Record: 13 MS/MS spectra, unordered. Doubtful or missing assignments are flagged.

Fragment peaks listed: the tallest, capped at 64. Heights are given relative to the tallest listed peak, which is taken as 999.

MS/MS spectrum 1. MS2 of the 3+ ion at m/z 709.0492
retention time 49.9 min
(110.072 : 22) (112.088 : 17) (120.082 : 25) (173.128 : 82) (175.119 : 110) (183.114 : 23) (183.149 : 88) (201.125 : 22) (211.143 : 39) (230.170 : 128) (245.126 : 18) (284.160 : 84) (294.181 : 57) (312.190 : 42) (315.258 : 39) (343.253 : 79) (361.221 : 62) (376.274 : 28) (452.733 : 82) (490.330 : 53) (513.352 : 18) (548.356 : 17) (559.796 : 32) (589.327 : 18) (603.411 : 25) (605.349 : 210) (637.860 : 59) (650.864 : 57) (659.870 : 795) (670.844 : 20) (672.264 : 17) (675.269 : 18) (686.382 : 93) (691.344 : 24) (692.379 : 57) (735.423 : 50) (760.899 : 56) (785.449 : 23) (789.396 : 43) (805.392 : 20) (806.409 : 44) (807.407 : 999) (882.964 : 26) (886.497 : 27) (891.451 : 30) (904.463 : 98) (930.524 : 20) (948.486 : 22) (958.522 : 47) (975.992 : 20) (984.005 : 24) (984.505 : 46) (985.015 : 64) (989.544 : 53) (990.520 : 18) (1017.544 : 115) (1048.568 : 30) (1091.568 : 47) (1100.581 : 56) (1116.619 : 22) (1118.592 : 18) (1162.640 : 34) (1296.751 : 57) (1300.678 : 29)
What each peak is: none made
Rank 1: not identified
Observed mass: 2124.126 Da

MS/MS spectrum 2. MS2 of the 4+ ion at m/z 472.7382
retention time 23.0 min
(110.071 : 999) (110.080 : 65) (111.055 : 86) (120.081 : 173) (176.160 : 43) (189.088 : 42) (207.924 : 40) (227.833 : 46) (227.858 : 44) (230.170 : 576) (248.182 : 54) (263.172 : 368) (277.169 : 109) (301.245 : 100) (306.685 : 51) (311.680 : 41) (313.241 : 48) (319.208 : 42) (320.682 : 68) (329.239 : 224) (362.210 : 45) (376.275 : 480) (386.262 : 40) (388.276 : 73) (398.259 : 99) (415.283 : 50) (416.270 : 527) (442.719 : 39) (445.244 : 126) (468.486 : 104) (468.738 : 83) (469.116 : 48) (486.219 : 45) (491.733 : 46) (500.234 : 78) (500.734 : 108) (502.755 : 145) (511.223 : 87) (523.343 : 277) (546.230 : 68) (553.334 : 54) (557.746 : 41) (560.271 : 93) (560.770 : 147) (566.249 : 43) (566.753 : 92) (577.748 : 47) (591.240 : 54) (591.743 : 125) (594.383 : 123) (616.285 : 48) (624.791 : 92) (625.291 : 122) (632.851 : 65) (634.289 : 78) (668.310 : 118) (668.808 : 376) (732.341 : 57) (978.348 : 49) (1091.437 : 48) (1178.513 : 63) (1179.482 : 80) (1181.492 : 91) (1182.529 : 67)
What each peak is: 110.071: imm H, 120.081: imm F, 230.170: tag ion, 277.169: b3++, 301.245: a1, 311.680: b4-H2O++, 320.682: b4++, 329.239: b1, 376.275: y1, 388.276: a2, 398.259: b2-H2O, 416.270: b2, 442.719: b6++, 468.486: prec-NH3++++, 468.738: prec-NH3++++ isotope, 469.116: int. SEDD(+21.98), 502.755: y6++, 511.223: b7++, 523.343: y2, 553.334: b3, 560.271: y7++, 591.240: b8++, 594.383: y3, 616.285: y8-NH3++, 624.791: y8++, 625.291: y8++ isotope, 668.310: y9++
Rank 1: (+229.16)-VSHSEDDC(+57.02)LAFK(+229.16) and a sodium ion in place of a proton (+21.982 Da), position not fixed by the fragments
Match confidence: very likely
Source protein: Complement C3 (C3, P01024) | Protein positions: 1451-1462 | Protein's organism: Homo sapiens | Observed mass: 1886.924 Da

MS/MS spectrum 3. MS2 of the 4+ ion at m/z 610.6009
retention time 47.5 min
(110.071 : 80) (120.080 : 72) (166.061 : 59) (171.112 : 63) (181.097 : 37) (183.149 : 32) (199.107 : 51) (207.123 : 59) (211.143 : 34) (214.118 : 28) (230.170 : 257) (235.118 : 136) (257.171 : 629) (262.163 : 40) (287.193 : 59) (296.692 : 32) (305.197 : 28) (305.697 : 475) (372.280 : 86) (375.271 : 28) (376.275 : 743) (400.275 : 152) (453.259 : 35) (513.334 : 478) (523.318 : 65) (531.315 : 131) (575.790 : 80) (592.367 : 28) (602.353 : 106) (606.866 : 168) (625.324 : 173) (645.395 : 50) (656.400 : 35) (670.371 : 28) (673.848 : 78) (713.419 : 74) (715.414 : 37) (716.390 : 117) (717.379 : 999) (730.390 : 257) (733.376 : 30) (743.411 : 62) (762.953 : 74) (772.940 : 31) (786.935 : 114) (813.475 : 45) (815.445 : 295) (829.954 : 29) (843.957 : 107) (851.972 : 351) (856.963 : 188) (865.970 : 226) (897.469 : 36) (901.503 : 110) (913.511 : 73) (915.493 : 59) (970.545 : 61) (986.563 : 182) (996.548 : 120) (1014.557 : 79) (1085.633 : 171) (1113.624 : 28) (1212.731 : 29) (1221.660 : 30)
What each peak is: none made
Rank 1: unidentified
Observed mass: 2438.374 Da

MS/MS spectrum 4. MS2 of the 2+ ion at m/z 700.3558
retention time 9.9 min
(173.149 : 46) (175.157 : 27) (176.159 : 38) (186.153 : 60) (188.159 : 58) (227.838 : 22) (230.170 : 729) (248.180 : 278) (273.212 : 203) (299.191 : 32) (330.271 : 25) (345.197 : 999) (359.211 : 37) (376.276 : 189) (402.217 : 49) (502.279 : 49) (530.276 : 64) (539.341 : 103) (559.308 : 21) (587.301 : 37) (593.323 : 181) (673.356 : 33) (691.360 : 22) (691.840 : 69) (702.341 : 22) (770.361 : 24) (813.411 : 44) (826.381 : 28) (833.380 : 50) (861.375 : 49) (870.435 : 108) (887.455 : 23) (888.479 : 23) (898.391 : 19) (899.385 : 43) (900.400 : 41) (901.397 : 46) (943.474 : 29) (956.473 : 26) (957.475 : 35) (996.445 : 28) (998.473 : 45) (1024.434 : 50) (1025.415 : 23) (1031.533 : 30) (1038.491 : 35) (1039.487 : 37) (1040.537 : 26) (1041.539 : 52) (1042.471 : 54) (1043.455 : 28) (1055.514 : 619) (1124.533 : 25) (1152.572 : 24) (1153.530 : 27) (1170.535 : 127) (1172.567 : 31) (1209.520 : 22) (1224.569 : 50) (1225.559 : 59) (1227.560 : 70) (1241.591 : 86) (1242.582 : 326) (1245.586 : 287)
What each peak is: 230.170: tag ion, 345.197: b1, 376.276: y1, 402.217: b2, 502.279: a3, 530.276: b3, 539.341: y2, 587.301: b4, 691.840: prec-NH3++, 813.411: y4, 833.380: a6, 861.375: b6, 870.435: y5, 996.445: a7, 1024.434: b7, 1038.491: y7-NH3, 1039.487: y7-NH3 isotope, 1055.514: y7
Rank 1: (+229.16)-N(+0.98)GQGNC(+57.02)YK(+229.16)
Match confidence: near certain
Modifications: a TMT 6/10/11-plex tag on the N-terminus, deamidation on N1, carbamidomethylation on C6 and a TMT 6/10/11-plex tag on K8 | Molecular formula: C53[13C]8H96N14[15N]2O19S | Monoisotopic mass: 1398.6967 Da | Mass error: +0.2 ppm | Source protein: Ribonuclease pancreatic (RNASE1, P07998) | Protein positions: 95-102 | Protein's organism: Homo sapiens | Observed mass: 1398.697 Da

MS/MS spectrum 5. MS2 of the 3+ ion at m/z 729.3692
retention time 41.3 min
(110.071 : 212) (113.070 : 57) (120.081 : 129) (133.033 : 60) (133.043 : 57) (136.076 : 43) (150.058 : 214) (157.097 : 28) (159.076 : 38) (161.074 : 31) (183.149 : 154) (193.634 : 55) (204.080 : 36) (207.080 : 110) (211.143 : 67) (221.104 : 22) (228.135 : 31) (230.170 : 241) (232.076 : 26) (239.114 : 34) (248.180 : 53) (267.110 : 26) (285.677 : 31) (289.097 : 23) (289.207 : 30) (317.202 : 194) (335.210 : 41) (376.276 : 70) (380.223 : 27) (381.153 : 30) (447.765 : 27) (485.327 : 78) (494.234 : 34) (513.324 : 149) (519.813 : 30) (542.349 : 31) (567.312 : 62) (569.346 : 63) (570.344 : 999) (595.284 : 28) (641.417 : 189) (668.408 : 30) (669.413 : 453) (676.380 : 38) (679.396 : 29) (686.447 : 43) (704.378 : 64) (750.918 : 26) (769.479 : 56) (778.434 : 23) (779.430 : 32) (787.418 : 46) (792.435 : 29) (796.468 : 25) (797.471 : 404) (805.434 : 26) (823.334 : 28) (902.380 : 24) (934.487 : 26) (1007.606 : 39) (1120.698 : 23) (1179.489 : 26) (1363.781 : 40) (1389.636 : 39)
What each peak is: 110.071: imm H, 120.081: imm F, 133.043: imm C(cam), 150.058: y1, 157.097: int. VG, 183.149: int. PI-CO, 204.080: int. C(+57.02)A-CO, 207.080: y2, 211.143: int. PI, 221.104: int. HT-H2O, 228.135: int. VQ, 230.170: tag ion, 232.076: int. C(+57.02)A, 239.114: int. HT, 267.110: int. EH, 289.097: int. C(+57.02)AG, 289.207: a1, 317.202: b1, 381.153: int. NEH, 485.327: a3, 494.234: int. LNEH, 513.324: b3, 542.349: a4, 567.312: int. PILNE, 570.344: b4, 641.417: a5, 669.413: b5, 750.918: b12++, 769.479: a6, 792.435: b13-H2O++, 797.471: b6, 1007.606: b8, 1120.698: b9, 1179.489: y10, 1363.781: b11, 1389.636: y12
Rank 1: (+229.16)-SPVGVQPILNEHTFC(+57.02)AGM
Match confidence: near certain
Modifications: a TMT 6/10/11-plex tag on the N-terminus and carbamidomethylation on C15 | Molecular formula: C93[13C]4H153N24[15N]O28S2 | Monoisotopic mass: 2185.0863 Da | Mass error: -0.2 ppm | Source protein: Haptoglobin (HP, P00738) | Protein positions: 326-343 | Protein's organism: Homo sapiens | Observed mass: 2185.086 Da

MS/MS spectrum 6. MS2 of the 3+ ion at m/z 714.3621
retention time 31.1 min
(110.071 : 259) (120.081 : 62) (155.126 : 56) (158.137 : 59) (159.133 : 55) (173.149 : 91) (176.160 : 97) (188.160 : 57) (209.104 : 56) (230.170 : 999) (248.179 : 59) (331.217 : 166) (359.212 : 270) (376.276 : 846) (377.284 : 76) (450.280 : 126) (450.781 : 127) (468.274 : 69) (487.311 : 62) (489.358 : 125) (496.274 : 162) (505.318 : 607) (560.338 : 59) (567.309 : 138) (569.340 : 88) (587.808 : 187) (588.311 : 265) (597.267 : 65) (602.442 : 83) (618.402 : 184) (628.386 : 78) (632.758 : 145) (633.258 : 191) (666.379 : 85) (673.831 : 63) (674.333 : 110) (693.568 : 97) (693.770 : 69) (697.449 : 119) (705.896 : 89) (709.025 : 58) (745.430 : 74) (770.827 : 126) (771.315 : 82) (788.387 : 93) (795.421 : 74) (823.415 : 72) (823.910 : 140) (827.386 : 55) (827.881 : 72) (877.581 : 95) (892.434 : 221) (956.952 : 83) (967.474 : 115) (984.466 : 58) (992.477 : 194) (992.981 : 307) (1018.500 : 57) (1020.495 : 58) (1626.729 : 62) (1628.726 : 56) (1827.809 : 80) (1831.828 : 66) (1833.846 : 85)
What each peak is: 110.071: imm H, 120.081: imm F, 230.170: tag ion, 331.217: a1, 359.212: b1, 376.276: y1, 468.274: a2, 489.358: y2, 496.274: b2, 567.309: b3, 587.808: y7++, 588.311: y7++ isotope, 602.442: y3, 632.758: b9++, 633.258: b9++ isotope, 666.379: b4, 673.831: y9++, 795.421: b5, 823.415: y12++, 823.910: y12++ isotope, 877.581: y5, 967.474: b7
Rank 1: (+229.16)-EHAVEGDC(+57.02)DFQLLK(+229.16) and a sodium ion in place of a proton (+21.982 Da), position not fixed by the fragments
Match confidence: very likely
Source protein: Alpha-2-HS-glycoprotein (AHSG, P02765) | Protein positions: 107-120 | Protein's organism: Homo sapiens | Observed mass: 2140.064 Da

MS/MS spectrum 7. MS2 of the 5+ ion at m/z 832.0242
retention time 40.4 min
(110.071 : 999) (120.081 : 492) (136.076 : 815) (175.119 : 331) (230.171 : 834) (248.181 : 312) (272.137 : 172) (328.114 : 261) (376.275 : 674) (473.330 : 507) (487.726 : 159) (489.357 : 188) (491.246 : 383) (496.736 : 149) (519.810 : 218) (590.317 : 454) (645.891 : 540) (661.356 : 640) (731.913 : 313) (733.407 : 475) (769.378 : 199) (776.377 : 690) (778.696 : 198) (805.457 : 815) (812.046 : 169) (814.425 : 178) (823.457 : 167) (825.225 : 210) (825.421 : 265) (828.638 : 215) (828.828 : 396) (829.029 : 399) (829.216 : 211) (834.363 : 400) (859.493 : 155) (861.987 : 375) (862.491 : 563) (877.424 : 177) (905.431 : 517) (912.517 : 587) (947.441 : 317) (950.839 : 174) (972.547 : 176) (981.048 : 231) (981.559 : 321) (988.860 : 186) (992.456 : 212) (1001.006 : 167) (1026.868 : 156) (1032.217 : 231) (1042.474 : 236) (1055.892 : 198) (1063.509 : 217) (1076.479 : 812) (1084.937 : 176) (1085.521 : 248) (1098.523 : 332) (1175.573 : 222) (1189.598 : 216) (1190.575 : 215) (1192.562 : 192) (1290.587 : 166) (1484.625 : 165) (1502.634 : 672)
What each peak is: none made
Rank 1: unknown
Observed mass: 4155.085 Da

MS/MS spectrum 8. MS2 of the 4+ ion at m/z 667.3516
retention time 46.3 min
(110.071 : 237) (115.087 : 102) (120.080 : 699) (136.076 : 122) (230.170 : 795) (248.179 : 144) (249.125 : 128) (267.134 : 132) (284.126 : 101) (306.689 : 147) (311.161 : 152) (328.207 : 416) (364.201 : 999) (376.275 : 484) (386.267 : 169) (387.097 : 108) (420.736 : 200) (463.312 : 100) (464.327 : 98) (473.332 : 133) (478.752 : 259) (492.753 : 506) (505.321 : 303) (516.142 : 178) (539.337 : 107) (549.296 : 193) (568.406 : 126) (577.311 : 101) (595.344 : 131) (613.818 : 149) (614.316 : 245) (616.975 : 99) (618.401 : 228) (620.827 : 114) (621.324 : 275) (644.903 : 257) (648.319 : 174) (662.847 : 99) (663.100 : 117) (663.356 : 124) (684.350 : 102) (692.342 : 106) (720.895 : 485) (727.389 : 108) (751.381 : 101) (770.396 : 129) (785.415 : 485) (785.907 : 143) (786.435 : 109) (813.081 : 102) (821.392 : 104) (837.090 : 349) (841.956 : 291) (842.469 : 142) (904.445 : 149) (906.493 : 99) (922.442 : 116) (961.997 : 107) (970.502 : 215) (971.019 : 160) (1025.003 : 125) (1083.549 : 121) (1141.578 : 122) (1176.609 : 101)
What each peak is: 230.170: tag ion, 306.689: b3++, 364.201: b4++, 376.275: y1, 386.267: b1, 420.736: y5++, 492.753: b6++, 505.321: y2, 549.296: b7++, 577.311: y8++, 595.344: b3-NH3, 613.818: b8++, 618.401: y3, 620.827: y9++, 648.319: b9-H2O++, 662.847: prec-H2O++++, 663.100: prec-NH3++++, 663.356: prec-NH3++++ isotope, 720.895: y11++, 727.389: b4, 785.415: y12++, 841.956: y13++, 906.493: y14++, 961.997: y15-NH3++, 970.502: y15++, 1025.003: b16++, 1083.549: y17-H2O++
Rank 1: (+229.16)-RPEDQELESLSAIEAELEK(+229.16) and a sodium ion in place of a proton (+21.982 Da), position not fixed by the fragments
Match confidence: very likely
Source protein: Chromogranin-A (CHGA, P10645) | Protein positions: 428-446 | Protein's organism: Homo sapiens | Observed mass: 2665.377 Da

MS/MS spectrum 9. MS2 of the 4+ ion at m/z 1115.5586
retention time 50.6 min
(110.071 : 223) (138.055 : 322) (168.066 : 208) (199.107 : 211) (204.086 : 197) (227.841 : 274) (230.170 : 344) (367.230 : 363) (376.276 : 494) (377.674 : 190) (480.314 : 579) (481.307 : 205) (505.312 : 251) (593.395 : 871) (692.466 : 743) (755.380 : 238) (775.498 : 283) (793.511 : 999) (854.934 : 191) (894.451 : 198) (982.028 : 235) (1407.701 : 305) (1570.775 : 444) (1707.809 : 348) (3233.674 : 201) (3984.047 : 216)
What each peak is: 110.071: imm H, 199.107: int. TP, 230.170: tag ion, 367.230: b1, 376.276: y1, 480.314: b2, 505.312: y2, 593.395: b3, 692.466: b4, 775.498: b5-H2O, 793.511: b5, 1407.701: y9, 1570.775: y10, 1707.809: y11
Rank 1: (+229.16)-HLIVTPSGC(+57.02)GEQNM(+15.99)IGMTPTVIAVHYLDETEQ(+0.98)WEK(+229.16)
Match confidence: long shot
Other possibilities: (+229.16)-HLIVTPSGC(+57.02)GEQNMIGM(+15.99)TPTVIAVHYLDETEQ(+0.98)WEK(+229.16), long shot; (+229.16)-HLIVTP(+15.99)SGC(+57.02)GEQNMIGMTPTVIAVHYLDETEQ(+0.98)WEK(+229.16), long shot; (+229.16)-HLIVTPSGC(+57.02)GEQNMIGMTP(+15.99)TVIAVHYLDETEQ(+0.98)WEK(+229.16), long shot
Same sequence; the site is what is uncertain.
Observed mass: 4458.205 Da

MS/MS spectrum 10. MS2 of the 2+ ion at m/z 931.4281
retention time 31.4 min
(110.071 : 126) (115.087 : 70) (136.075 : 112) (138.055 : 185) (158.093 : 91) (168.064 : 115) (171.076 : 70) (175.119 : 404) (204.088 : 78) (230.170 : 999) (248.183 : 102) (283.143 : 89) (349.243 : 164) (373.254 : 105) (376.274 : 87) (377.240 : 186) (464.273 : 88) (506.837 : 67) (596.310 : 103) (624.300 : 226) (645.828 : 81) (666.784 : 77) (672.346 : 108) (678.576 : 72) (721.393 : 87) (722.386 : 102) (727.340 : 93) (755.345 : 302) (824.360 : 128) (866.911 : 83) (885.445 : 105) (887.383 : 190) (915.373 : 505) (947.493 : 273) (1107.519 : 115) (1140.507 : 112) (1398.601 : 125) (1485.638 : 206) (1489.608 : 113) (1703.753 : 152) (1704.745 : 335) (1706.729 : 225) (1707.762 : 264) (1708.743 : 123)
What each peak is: 136.075: imm Y, 158.093: y1-NH3, 175.119: y1, 230.170: tag ion, 283.143: int. PQG, 349.243: a1, 373.254: y3, 377.240: b1, 464.273: b2, 596.310: a3, 624.300: b3, 722.386: y6, 755.345: b4, 887.383: a5, 915.373: b5, 947.493: y8, 1107.519: y9, 1398.601: y11, 1485.638: y12, 1489.608: b10
Rank 1: (+229.16)-FSC(+57.02)MC(+57.02)PQGYQ(+0.98)VVR
Match confidence: likely
Other possibilities: (+229.16)-FSC(+57.02)MC(+57.02)PQ(+0.98)GYQVVR, long shot
Same sequence; the site is what is uncertain.
Source protein: EGF-containing fibulin-like extracellular matrix protein 1 (EFEMP1, Q12805) | Protein positions: 316-328 | Protein's organism: Homo sapiens | Observed mass: 1860.842 Da

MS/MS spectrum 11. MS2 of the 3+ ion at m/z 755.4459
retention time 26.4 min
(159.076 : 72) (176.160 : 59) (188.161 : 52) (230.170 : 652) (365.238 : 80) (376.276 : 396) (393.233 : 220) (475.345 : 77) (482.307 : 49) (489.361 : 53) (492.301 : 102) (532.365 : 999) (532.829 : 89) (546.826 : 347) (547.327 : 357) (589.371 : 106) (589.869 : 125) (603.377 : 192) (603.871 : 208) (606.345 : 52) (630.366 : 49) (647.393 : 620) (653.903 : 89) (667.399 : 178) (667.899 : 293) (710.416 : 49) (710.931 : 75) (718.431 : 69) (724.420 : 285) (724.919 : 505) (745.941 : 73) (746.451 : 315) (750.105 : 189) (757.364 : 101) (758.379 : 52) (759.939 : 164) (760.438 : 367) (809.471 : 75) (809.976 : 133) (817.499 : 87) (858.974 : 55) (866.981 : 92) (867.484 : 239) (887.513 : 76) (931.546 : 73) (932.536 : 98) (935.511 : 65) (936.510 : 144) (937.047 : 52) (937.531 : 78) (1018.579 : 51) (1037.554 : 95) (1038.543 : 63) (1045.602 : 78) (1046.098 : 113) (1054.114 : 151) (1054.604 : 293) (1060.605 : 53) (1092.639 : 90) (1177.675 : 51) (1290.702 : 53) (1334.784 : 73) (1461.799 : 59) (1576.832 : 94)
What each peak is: 230.170: tag ion, 365.238: a1, 376.276: y1, 393.233: b1, 475.345: y2, 482.307: b4++, 492.301: b2, 532.365: y3, 546.826: b5++, 547.327: b5++ isotope, 603.377: b6++, 606.345: b3, 630.366: y4-NH3, 647.393: y4, 667.399: b7++, 724.420: b8++, 746.451: y5, 759.939: b9++, 809.471: b10++, 809.976: b10++ isotope, 817.499: y6, 866.981: b11++, 931.546: y7, 936.510: b13-NH3++, 1092.639: b5
Rank 1: (+229.16)-YVNK(+229.16)EIQNAVN(+0.98)GVK(+229.16)
Match confidence: near certain
Modifications: a TMT 6/10/11-plex tag on the N-terminus, a TMT 6/10/11-plex tag on K4, deamidation on N11 and a TMT 6/10/11-plex tag on K14 | Molecular formula: C93[13C]12H173N22[15N]3O29 | Monoisotopic mass: 2263.3145 Da | Mass error: +0.6 ppm | Source protein: Clusterin (CLU, P10909) | Protein positions: 41-54 | Protein's organism: Homo sapiens | Observed mass: 2263.316 Da

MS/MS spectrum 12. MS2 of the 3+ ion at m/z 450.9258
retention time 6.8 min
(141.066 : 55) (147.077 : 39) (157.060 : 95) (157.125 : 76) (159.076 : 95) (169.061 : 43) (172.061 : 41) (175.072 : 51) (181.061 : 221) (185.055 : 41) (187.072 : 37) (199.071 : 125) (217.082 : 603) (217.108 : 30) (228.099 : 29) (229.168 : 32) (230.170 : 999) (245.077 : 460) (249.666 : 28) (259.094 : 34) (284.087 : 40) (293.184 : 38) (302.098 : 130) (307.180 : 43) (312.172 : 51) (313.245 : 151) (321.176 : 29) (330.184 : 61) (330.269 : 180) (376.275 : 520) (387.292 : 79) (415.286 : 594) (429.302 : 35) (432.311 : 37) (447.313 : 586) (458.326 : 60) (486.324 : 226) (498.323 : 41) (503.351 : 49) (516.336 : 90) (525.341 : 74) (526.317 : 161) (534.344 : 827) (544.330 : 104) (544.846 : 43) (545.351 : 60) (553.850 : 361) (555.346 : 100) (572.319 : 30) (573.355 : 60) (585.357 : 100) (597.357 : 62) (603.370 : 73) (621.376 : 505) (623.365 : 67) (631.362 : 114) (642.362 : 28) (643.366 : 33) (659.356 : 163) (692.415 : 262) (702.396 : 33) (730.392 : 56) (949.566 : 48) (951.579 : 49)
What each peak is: 141.066: int. AS-H2O, 147.077: int. SS-CO, 157.060: int. SS-H2O, 159.076: int. AS, 169.061: int. EG-H2O, 175.072: int. SS, 187.072: int. EG, 217.082: a2, 230.170: tag ion, 245.077: b2, 284.087: b3-H2O, 302.098: b3, 321.176: b4-H2O++, 330.184: b4++, 376.275: y1, 387.292: int. GK(+229.16)-CO, 415.286: int. GK(+229.16), 429.302: y2-H2O, 447.313: y2, 486.324: int. GK(+229.16)A, 516.336: y3-H2O, 525.341: y6++, 526.317: int. EGK(+229.16)-H2O, 534.344: y3, 544.330: int. EGK(+229.16), 544.846: y7-H2O++, 553.850: y7++, 573.355: int. GK(+229.16)AS, 603.370: y4-H2O, 621.376: y4, 631.362: a4, 659.356: b4, 692.415: y5, 702.396: a5, 730.392: b5
Rank 1: DEGK(+229.16)ASSAK(+229.16)
Match confidence: near certain
Modifications: a TMT 6/10/11-plex tag on K4 and a TMT 6/10/11-plex tag on K9 | Molecular formula: C51[13C]8H101N13[15N]2O20 | Monoisotopic mass: 1349.7556 Da | Mass error: -0.1 ppm | Source protein: Albumin (ALB, P02768) | Protein positions: 211-219 | Protein's organism: Homo sapiens | Observed mass: 1349.756 Da

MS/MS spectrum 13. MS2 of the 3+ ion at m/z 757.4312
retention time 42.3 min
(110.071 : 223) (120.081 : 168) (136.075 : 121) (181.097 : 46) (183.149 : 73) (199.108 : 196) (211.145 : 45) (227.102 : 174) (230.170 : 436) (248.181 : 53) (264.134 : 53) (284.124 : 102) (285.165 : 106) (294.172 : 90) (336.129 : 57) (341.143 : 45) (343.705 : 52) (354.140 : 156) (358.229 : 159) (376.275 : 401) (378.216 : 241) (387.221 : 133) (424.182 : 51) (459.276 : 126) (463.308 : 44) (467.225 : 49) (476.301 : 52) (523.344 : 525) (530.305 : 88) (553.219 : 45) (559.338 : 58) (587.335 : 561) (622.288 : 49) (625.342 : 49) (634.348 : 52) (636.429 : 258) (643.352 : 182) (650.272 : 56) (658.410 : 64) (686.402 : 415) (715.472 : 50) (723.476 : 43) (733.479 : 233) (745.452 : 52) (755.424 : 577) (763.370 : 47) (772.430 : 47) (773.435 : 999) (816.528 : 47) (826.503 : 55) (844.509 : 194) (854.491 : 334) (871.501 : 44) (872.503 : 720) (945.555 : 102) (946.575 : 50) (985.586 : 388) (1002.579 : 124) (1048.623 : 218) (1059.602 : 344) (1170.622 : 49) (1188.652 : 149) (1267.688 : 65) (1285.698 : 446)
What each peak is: 120.081: imm F, 181.097: int. T(-18.01)P, 183.149: int. LP-CO, 199.108: int. PE-CO, 211.145: int. LP, 227.102: int. PE, 230.170: tag ion, 284.124: int. PEG, 341.143: int. PEGG, 358.229: b1, 376.275: y1, 459.276: b2, 523.344: y2, 530.305: y8++, 559.338: a3, 587.335: b3, 634.348: y10-H2O++, 636.429: y3, 643.352: y10++, 658.410: a4, 686.402: b4, 715.472: y4-H2O, 733.479: y4, 755.424: b5-H2O, 773.435: b5, 844.509: a6, 854.491: b6-H2O, 872.503: b6, 945.555: y6, 985.586: b7, 1002.579: y7, 1059.602: y8, 1188.652: y9, 1267.688: y10-H2O, 1285.698: y10
Rank 1: (+229.16)-QTQVSVLPEGGET(-18.01)PLFK(+229.16)
Match confidence: likely
Other possibilities: (+229.16)-QTQVSVLPEGGE(-18.01)TPLFK(+229.16), long shot
Same sequence; the site is what is uncertain.
Observed mass: 2269.272 Da

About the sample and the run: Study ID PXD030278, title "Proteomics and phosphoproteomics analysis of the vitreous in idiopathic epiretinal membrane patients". The sample comes from Homo sapiens. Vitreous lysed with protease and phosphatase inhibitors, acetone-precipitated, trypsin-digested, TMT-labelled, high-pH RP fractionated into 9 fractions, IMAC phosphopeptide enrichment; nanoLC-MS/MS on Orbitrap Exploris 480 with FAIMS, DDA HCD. Sample conditions: material: vitreous humor. The proteins had been digested by trypsin. MS2 spectra: HCD, acquired on Orbitrap Exploris 480.